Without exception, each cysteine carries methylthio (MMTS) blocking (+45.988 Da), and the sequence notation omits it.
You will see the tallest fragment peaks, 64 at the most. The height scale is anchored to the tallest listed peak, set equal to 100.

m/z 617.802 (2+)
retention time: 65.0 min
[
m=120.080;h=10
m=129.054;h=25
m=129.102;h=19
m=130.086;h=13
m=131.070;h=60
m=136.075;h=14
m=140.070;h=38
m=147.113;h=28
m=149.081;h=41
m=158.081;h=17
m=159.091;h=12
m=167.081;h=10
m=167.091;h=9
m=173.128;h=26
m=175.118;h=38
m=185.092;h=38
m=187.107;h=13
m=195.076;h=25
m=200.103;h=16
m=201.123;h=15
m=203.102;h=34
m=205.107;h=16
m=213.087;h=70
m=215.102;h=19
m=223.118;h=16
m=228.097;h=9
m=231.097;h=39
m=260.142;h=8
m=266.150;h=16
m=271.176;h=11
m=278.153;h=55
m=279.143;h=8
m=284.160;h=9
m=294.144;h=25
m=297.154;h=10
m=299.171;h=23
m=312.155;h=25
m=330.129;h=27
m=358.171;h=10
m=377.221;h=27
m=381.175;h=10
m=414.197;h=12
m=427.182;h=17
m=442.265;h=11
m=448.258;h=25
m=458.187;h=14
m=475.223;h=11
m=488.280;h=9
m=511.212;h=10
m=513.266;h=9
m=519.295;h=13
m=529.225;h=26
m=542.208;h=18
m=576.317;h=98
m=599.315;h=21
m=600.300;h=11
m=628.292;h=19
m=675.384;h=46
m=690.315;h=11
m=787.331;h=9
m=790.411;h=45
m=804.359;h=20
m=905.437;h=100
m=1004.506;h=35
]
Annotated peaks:
  147.11 y1
  278.15 y2
  377.22 y3
  448.26 y4
  519.30 y5
  576.32 y6
  675.38 y7
  790.41 y8
  905.44 y9
  1004.51 y10
  231.10 b2
  129.10 y1-H2O
  130.09 y1-NH3
  260.14 y2-H2O
  213.09 b2-H2O
  312.16 b3-H2O
  427.18 b4-H2O
  542.21 b5-H2O
  203.10 a2
  173.13 int(TV-CO)
  187.11 int(VD-CO)
  200.10 int(GAA)
  201.12 int(TV)
  215.10 int(VD)
  299.17 int(VGAA)
  330.13 int(VDD)
Candidates, best first:
1. ETVDDVGAAVMK (99%)
Formula: C51H87N13O20S
Monoisotopic mass: 1233.5911 Da
Bond coverage: 10 of 11
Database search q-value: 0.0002
Stretches of unproven order: E1-T2

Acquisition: The sample was prepared from Marchantia polymorpha. Digestion of the proteins employed trypsin. Note that the data were acquired on Orbitrap Exploris 480 with HCD fragmentation.